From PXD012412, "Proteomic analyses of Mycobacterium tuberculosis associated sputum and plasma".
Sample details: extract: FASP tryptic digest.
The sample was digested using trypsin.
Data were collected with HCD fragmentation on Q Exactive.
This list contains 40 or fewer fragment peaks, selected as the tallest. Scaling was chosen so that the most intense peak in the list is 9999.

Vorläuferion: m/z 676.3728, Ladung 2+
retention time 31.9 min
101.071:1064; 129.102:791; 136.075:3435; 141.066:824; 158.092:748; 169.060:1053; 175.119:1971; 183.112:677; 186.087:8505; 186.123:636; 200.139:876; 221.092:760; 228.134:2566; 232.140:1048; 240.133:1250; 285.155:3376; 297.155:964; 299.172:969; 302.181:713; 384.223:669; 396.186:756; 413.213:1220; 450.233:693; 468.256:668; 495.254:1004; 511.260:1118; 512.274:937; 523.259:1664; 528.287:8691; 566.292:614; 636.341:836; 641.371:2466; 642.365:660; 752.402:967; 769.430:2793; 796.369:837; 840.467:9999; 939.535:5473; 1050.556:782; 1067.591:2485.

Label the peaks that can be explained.
175.119: y1 +R
232.140: y2 +G
528.287: y5 +PAQ
641.371: y6 +L
769.430: y7 +Q
840.467: y8 +A
939.535: y9 +V
1067.591: y10 +Q
186.087: b2 +AN
285.155: b3 +V
413.213: b4 +Q
511.260: y5-17
752.402: y7-17
169.060: b2-17
396.186: b4-17
495.254: b5-17
566.292: b6-17
158.092: a2
200.139: int VQ-28
228.134: int VQ
297.155: int PAQ
299.172: int QVA
101.071: Imm-Q

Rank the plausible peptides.
1) ANVQVAQLPAQGR (almost certain)

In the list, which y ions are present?
y1, y2, y5, y6, y7, y8, y9 and y10.

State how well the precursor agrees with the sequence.
The error is -4.3 ppm, given a calculated m/z of 676.3757.

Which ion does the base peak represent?
m/z 840.467 is assigned as y8, that is, the last 8 residues (AQLPAQGR), charge 1+.

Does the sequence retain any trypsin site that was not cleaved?
None present.